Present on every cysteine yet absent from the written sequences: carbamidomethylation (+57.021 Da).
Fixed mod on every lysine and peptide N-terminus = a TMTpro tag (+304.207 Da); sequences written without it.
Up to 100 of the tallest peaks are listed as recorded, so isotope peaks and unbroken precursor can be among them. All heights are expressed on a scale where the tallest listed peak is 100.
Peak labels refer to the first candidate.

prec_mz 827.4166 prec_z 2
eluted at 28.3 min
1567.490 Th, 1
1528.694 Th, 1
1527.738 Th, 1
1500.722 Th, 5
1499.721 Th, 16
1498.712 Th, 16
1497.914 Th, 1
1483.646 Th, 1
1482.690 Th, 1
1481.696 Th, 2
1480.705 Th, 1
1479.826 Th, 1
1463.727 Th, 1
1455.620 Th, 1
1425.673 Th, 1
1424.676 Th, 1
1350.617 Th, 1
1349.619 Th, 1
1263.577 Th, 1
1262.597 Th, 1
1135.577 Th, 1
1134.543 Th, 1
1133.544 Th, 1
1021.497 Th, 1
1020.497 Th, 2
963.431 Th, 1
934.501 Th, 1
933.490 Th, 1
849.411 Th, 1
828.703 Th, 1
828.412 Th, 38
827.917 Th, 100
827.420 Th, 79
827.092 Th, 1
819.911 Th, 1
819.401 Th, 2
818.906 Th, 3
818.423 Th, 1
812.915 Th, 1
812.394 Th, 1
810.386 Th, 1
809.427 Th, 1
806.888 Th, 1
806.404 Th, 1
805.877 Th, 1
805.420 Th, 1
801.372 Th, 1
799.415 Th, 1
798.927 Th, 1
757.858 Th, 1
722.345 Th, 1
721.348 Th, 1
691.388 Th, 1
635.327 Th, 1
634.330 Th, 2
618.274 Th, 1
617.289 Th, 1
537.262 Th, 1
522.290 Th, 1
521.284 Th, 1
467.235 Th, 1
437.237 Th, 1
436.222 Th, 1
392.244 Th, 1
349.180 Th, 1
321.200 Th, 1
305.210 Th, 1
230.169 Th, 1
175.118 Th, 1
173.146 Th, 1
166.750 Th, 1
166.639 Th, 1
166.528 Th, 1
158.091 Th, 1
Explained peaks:
175.118,y1
349.180,y3
537.262,y5
721.348,y7
849.411,y8
963.431,y9
1133.544,y11
1262.597,y12
392.244,b1
521.284,b2
691.388,b4
805.420,b5
933.490,b6
158.091,y1-NH3
617.289,y6-NH3
818.423,parent-H2O++
818.906,parent-NH3++
827.420,parent++
305.210,tag ion
522.290,b2 13C
722.345,y7 13C
819.401,parent-NH3++ 13C
819.911,parent-NH3++ 13C2
827.917,parent++ 13C
828.412,parent++ 13C2
934.501,b6 13C
1134.543,y11 13C
Proposed peptide: SELGNQSPSTSSR [0.99]
Elemental formula: C60[13C]7H113N19[15N]2O27
Precursor mass error: -6.3 ppm
Intensity explained: 78%
Backbone bonds with an ion: 8 of 12
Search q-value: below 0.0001
From protein: Torsin-1A-interacting protein 1 (TOR1AIP1, Q5JTV8)
Location: 309-321
Species: Homo sapiens

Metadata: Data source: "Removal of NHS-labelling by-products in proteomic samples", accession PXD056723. Species listed for the study: Homo sapiens and Bos taurus. Tryptic digests labelled with TMTpro, quenched/treated with Tris, hydroxylamine or methylamine (or methanol, ammonium hydroxide for protein mix, 3 h); channels pooled and phosphopeptides enriched with magnetic Zr IMAC beads; LC-MS/MS on Orbitrap Ascend. The sample: strain: Expi293; material: cell line tryptic peptides; treatment: Tris quench. Proteins were cut into peptides with trypsin. The spectra come from Orbitrap Ascend, and fragmentation was by HCD.